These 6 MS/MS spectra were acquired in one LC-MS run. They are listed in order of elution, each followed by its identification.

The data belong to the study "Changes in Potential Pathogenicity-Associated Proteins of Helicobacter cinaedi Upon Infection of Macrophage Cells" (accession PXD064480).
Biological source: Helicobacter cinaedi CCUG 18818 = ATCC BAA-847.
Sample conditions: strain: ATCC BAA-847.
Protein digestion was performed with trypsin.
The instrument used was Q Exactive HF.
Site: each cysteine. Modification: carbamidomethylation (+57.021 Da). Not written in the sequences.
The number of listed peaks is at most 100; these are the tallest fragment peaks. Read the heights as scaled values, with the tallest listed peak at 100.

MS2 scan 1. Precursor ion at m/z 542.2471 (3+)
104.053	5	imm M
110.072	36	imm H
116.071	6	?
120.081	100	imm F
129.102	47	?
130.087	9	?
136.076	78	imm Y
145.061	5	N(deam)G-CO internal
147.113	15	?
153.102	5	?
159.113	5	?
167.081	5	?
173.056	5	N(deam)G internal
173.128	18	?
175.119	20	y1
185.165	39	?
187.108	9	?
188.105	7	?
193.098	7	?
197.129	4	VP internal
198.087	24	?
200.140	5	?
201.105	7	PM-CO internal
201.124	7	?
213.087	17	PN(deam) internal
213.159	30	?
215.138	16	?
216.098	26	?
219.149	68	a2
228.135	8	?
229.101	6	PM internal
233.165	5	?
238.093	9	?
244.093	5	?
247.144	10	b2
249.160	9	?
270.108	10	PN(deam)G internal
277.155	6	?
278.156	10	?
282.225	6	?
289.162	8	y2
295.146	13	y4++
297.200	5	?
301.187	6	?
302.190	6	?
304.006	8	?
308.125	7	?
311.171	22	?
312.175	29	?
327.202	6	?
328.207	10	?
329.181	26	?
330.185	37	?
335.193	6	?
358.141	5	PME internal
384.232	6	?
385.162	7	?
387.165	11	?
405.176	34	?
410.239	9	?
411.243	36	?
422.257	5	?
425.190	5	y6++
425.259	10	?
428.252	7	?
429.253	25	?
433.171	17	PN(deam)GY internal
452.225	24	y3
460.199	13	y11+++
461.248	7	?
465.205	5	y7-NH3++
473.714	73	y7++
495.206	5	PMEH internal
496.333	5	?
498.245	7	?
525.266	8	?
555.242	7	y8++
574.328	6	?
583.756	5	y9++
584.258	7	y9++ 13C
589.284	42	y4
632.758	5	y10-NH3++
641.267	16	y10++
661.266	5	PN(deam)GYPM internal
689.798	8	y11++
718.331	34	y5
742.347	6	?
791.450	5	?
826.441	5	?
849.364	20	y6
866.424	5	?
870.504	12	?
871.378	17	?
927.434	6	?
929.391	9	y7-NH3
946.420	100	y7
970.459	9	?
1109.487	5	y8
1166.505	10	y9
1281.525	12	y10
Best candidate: FVPN(deam)GYPMEHYNR [90%]

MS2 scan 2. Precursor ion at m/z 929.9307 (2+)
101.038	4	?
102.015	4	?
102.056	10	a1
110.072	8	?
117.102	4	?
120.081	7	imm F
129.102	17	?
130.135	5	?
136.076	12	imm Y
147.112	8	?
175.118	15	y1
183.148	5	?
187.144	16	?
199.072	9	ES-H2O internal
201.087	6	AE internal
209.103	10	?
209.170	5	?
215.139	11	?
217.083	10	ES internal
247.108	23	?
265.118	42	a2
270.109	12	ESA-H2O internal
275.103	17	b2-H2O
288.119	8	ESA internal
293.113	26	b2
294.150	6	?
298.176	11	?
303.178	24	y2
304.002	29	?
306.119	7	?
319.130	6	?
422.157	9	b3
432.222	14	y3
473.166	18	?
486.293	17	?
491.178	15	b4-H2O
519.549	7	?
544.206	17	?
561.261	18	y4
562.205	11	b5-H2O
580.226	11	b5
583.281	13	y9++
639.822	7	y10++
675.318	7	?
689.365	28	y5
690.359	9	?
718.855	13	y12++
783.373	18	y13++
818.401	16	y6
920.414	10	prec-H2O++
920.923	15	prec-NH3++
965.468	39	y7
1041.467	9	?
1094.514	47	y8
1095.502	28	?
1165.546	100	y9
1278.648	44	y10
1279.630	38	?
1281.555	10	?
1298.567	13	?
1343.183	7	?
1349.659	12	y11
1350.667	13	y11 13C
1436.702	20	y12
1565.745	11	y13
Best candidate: EYESALAEFEKEEQR via the M+1 peak [99%]

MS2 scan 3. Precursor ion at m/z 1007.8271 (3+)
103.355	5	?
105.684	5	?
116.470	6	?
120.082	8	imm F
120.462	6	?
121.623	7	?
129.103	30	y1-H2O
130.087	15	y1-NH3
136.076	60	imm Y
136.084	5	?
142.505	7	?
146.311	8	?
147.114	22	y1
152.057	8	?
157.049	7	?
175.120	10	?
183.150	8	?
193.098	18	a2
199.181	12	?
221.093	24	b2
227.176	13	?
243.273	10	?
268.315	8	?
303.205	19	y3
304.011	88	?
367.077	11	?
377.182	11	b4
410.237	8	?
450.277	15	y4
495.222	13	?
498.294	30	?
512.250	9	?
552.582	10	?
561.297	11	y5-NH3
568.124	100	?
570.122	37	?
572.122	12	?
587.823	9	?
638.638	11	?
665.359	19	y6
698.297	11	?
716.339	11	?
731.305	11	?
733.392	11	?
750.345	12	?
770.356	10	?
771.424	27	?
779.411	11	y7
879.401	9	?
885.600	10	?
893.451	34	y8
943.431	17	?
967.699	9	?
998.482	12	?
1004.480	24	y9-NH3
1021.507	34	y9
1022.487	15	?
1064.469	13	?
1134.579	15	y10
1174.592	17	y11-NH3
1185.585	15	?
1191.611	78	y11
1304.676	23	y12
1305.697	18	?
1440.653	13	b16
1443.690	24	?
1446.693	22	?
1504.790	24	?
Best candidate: GYVGYGESGKAGADAGYLIGIQNNSQFGVK via the M+1 peak [90%]

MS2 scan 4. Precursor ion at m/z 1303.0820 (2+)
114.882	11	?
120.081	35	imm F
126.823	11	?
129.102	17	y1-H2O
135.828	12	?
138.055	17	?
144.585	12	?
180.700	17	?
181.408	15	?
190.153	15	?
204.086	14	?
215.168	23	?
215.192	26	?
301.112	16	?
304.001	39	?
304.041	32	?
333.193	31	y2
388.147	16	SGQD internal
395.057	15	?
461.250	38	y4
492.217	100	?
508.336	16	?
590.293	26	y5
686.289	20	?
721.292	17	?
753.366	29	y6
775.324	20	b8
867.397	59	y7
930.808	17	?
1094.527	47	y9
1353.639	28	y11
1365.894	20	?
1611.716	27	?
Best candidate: TSGQDSQAAFEQCVNINYEGAWK via the M+2 peak [90%]

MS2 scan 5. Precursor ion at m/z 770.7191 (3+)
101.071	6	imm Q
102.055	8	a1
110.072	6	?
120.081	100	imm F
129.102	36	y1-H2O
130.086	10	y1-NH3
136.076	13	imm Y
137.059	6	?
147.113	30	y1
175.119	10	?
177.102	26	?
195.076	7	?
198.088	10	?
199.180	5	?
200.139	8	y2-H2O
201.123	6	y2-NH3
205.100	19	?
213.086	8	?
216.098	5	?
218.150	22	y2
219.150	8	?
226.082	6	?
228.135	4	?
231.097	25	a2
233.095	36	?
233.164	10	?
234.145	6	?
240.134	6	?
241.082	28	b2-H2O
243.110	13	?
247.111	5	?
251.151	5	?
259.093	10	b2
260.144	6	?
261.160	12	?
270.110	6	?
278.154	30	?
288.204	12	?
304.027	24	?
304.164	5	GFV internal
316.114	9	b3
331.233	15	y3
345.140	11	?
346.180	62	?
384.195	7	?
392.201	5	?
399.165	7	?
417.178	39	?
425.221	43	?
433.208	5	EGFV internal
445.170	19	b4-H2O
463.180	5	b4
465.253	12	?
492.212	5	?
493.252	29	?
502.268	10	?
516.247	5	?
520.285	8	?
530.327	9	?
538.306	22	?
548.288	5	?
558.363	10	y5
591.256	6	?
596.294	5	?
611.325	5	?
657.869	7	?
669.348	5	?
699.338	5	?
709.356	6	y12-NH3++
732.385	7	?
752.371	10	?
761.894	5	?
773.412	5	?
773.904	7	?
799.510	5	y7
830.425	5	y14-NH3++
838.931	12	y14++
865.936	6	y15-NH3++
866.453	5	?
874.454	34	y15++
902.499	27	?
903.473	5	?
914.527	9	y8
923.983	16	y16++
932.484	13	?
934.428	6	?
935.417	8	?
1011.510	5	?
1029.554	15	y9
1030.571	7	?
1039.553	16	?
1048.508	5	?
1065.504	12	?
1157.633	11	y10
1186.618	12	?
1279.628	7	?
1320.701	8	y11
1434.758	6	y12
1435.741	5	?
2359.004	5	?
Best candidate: EEGFVANQNYKDDLQNLLAK via the M+1 peak [99%]

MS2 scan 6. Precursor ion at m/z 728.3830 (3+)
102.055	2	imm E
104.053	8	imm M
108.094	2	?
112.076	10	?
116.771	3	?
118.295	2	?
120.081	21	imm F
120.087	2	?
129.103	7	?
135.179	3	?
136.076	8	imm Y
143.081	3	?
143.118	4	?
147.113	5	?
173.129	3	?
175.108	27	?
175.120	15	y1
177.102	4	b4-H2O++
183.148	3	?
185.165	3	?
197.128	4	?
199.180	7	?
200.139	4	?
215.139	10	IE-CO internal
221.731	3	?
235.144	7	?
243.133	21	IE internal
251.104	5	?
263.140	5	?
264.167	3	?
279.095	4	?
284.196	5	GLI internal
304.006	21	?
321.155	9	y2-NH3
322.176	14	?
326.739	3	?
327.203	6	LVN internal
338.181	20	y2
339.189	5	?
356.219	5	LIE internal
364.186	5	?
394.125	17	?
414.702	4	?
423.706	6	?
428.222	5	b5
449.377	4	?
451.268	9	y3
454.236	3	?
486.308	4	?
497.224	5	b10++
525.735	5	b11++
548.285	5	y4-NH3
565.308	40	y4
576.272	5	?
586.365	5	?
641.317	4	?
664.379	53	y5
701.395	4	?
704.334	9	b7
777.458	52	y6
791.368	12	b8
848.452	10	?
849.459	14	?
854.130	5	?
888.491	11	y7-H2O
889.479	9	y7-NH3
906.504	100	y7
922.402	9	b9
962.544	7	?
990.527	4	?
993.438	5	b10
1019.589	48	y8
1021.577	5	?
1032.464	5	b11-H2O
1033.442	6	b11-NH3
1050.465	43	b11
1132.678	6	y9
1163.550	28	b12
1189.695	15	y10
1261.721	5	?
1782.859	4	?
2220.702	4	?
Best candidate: AGNKGFESMAGLIELVNLYR via the M+1 peak [99%]